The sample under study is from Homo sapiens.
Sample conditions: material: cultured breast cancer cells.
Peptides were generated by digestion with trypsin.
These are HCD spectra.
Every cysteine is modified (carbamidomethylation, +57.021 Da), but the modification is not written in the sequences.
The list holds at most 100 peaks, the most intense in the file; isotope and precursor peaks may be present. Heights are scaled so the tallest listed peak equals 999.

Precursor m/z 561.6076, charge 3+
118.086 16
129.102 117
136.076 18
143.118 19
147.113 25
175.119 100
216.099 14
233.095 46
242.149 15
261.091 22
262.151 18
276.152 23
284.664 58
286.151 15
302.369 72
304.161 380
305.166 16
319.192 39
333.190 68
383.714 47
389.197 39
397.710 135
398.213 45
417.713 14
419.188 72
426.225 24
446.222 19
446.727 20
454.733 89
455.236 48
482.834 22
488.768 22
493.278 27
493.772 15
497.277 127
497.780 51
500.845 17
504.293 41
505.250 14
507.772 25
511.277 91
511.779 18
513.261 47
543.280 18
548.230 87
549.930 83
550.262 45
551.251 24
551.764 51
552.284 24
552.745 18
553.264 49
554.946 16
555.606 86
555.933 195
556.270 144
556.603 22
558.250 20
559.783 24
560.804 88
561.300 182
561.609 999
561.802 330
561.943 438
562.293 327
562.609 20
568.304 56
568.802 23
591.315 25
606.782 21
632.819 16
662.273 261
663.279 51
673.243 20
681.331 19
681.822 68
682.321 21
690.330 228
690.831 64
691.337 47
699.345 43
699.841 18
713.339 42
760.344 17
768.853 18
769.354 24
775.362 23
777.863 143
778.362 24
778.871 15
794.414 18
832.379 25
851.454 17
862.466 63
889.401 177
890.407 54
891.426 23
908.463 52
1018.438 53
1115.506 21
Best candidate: KERGPPEGGLNEDER
Confidence: 99%
Theoretical neutral mass: 1681.8020 Da
Explained intensity: 67%
From protein: Tyrosine-protein kinase ABL1 (ABL1, P00519)
Explained peaks: 175.12: y1+ +R | 304.16: y2+ +E | 419.19: y3+ +D | 548.23: y4+ +E | 662.27: y5+ +N | 775.36: y6+ +L | 832.38: y7+ +G | 889.40: y8+ +G | 1018.44: y9+ +E | 1115.51: y10+ +P | 558.25: y10++ | 606.78: y11++ +P | 713.34: y13++ +RG | 777.86: y14++ +E | 284.66: b5++ | 333.19: b6++ +P | 794.41: b7+ +E | 397.71: b7++ | 426.23: b8++ +G | 908.46: b9+ +G | 454.73: b9++ | 511.28: b10++ +L | 568.30: b11++ +N | 632.82: b12++ +E | 690.33: b13++ +D | 286.15: y2-H2O+ | 768.85: y14-H2O++ | 769.35: y14-NH3++ | 276.15: b5-NH3++ | 389.20: b7-NH3++ | 417.71: b8-NH3++ | 891.43: b9-NH3+ | 446.22: b9-NH3++ | 559.78: b11-NH3++ | 681.33: b13-H2O++ | 681.82: b13-NH3++ | 555.61: prec-H2O+++ | 555.93: prec-NH3+++ | 561.61: prec+++ | 305.17: y2+ isotope | 398.21: b7++ isotope | 446.73: b9-NH3++ isotope | 455.24: b9++ isotope | 511.78: b10++ isotope | 556.27: prec-NH3+++ isotope | 556.60: prec-NH3+++ 2nd isotope | 561.94: prec+++ isotope | 568.80: b11++ isotope | 663.28: y5+ isotope | 682.32: b13-NH3++ isotope | 690.83: b13++ isotope | 691.34: b13++ 2nd isotope | 778.36: y14++ isotope | 778.87: y14++ 2nd isotope | 890.41: y8+ isotope